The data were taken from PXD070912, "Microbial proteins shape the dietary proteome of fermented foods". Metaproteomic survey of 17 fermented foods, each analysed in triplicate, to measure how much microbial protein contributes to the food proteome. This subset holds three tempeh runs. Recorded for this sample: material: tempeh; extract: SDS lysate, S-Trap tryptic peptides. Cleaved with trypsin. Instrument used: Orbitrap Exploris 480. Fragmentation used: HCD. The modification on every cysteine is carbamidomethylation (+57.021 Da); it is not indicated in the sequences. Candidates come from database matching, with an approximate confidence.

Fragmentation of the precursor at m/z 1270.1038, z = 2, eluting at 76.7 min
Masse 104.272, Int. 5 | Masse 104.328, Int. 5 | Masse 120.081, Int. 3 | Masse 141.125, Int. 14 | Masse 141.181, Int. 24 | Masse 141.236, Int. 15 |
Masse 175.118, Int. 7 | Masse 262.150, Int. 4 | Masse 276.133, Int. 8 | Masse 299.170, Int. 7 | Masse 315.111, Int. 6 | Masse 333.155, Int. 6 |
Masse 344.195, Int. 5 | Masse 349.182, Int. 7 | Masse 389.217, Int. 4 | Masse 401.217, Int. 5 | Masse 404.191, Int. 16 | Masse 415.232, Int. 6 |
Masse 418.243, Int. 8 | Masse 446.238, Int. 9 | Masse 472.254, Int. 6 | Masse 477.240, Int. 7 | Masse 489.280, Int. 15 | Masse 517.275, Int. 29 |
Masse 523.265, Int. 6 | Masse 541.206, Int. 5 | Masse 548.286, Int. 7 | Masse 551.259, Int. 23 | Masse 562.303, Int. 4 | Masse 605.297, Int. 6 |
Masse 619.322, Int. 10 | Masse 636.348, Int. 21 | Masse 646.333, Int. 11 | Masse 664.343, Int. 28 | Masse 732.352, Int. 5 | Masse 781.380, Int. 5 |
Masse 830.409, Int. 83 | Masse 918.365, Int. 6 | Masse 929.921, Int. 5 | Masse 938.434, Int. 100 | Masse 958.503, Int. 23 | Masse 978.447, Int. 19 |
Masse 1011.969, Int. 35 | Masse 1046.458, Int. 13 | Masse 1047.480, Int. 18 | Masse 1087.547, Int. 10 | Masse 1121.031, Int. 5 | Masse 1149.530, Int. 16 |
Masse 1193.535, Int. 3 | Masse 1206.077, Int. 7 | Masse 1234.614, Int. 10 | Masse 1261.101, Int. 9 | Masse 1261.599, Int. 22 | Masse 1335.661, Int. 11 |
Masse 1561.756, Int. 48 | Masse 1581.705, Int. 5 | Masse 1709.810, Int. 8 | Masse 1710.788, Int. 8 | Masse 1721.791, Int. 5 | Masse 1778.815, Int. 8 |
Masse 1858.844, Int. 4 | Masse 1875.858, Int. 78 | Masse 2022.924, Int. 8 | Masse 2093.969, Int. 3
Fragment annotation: 175.118 is y1 +R, 262.150 is y2 +S, 349.182 is y3 +S, 477.240 is y4 +Q, 605.297 is y5 +Q, 830.409 is y7 +PQ, 958.503 is y8 +K, 1087.547 is y9 +E, 1234.614 is y10 +F, 1335.661 is y11 +T, 1561.756 is y13 +PE, 781.380 is y13++, 1721.791 is y14 +C, 1778.815 is y15 +G, 1875.858 is y16 +P, 938.434 is y16++, 2022.924 is y17 +F, 1011.969 is y17++, 2093.969 is y18 +A, 1047.480 is y18++, 1149.530 is y20++ +GF, 1206.077 is y21++ +I, 299.170 is b4, 446.238 is b5 +F, 517.275 is b6 +A, 664.343 is b7 +F, 978.447 is b10 +PGC, 1581.705 is b15, 1858.844 is y16-NH3, 929.921 is y16-NH3++, 646.333 is b7-H2O, 418.243 is a5, 489.280 is a6, 636.348 is a7, 1261.101 is precursor-H2O++, 1261.599 is precursor-NH3++, 276.133 is GFA internal, 315.111 is PGC internal, 389.217 is AIGF internal, 541.206 is PGCPE internal, 732.352 is PETFEK internal, 120.081 is immonium F
Candidates, best first:
1. GAIGFAFPGCPETFEKPQQQSSR [0.99]
Mods: only the fixed ones
Chemical formula: C112H167N31O35S
Monoisotopic mass: 2538.1962 Da
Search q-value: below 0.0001
Residues the ladder does not order: G1-A2, P11-E12, P17-Q18